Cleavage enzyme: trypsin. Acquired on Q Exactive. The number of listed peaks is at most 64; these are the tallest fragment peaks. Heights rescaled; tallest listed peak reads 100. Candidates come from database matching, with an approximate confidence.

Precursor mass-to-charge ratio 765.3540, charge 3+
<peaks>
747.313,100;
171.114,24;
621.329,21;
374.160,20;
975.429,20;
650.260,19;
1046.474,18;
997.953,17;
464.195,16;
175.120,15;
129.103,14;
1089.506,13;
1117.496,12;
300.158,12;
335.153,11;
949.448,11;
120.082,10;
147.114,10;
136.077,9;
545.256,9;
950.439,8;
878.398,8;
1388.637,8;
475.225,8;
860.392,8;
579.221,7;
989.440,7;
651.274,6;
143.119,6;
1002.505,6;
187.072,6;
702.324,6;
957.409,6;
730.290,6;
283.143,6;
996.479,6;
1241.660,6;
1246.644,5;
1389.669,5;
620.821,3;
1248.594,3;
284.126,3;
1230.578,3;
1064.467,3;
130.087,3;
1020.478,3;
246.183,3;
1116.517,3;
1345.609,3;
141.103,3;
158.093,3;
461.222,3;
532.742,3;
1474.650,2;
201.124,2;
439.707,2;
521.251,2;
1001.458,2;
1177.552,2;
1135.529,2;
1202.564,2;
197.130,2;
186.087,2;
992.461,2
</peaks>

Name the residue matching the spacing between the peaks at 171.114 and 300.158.
Observed difference: 129.044. Matching residue: glutamate (E). Residue mass: 129.043.

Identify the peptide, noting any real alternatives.
IGEPGQTHEDLAAS[Formyl]LPADEC[Carbamidomethyl]R
Probability correct: 90%
Next best: none found

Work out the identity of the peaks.
a2 at 143.119; y1-NH3 at 158.093; b2 at 171.114; y1 at 175.120; internal-GQ at 186.087; internal-GE at 187.072; internal-PGQ at 283.143; internal-GEP at 284.126; b3 at 300.158; y2 at 335.153; y6++ at 374.160; y3 at 464.195; b9++ at 475.225; internal-PGQTH at 521.251; b10++ at 532.742; y4 at 579.221; y5 at 650.260; y6-NH3 at 730.290; y6 at 747.313; y7 at 860.392; b9 at 949.448; y8-H2O at 957.409; y8 at 975.429; y18-NH3++ at 989.440; y18++ at 997.953; y9 at 1046.474; b10 at 1064.467; y10 at 1117.496; b11 at 1177.552; y11 at 1230.578; b12 at 1248.594; y12 at 1345.609; y13 at 1474.650

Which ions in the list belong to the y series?
y1, y2, y3, y4, y5, y6, y7, y8, y9, y10, y11, y12, y13 and y18.